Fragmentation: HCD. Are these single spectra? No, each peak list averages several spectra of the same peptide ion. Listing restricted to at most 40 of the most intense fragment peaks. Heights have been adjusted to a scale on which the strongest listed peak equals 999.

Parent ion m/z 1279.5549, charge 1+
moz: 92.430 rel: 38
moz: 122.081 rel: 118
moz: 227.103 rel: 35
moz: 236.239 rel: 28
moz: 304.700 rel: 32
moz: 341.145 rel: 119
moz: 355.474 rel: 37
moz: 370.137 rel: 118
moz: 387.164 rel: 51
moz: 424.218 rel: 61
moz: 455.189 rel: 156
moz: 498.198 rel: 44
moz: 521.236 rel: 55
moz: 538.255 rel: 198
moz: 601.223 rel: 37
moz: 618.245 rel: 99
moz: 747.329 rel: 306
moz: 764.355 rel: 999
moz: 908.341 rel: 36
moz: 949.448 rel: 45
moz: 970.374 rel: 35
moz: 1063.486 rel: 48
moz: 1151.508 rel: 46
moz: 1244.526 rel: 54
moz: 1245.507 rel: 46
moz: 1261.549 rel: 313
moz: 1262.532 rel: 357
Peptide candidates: {"ESNGQPENNYK": "almost certain"}
PTMs: none | Chemical formula: C52H78N16O22 | Calculated mass: 1278.5477 Da | Explained intensity: 82% | Cleavages seen: 6 of 10 | Order taken from the database: E1-S2, G4-Q5, P6-E7, Y10-K11
Fragment annotation: 424.218 y3, 538.255 y4, 764.355 y6, 949.448 y8, 1063.486 y9, 970.374 b9, 747.329 y6-NH3, 498.198 b5-H2O, 1261.549 parent-H2O, 1262.532 parent-NH3, 227.103 int(PE), 341.145 int(PEN), 387.164 int(SNGQ), 455.189 int(PENN), 618.245 int(PENNY)